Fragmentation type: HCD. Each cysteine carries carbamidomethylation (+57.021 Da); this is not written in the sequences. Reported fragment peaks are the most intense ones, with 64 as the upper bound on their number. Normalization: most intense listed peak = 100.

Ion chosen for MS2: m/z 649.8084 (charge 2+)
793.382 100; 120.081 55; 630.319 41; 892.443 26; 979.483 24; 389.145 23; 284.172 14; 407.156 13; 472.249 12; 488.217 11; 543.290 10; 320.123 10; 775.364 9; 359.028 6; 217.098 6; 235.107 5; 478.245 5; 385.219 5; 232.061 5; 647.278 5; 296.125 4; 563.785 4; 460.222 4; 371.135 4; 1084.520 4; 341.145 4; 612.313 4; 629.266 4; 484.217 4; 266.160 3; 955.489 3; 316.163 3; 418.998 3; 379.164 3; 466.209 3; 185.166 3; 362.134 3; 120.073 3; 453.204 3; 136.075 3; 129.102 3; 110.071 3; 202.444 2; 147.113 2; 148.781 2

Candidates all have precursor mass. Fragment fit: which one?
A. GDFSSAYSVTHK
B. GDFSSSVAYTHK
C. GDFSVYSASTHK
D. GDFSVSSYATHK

Candidate C, GDFSVYSASTHK. b and y ions matched to peaks: 8 for A, 8 for B, 12 for C and 9 for D.

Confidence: probable, 90%
Fragment matches:
110.071,Imm-H
120.081,Imm-F
129.102,y1-H2O
136.075,Imm-Y
147.113,y1
217.098,int FS-H2O
235.107,int FS
266.160,y2-H2O
284.172,y2
320.123,b3
385.219,y3
389.145,b4-H2O
407.156,b4
472.249,y4
488.217,b5-H2O
543.290,y5
563.785,y10(2+)
612.313,y6-H2O
630.319,y6
775.364,y7-H2O
793.382,y7
892.443,y8
979.483,y9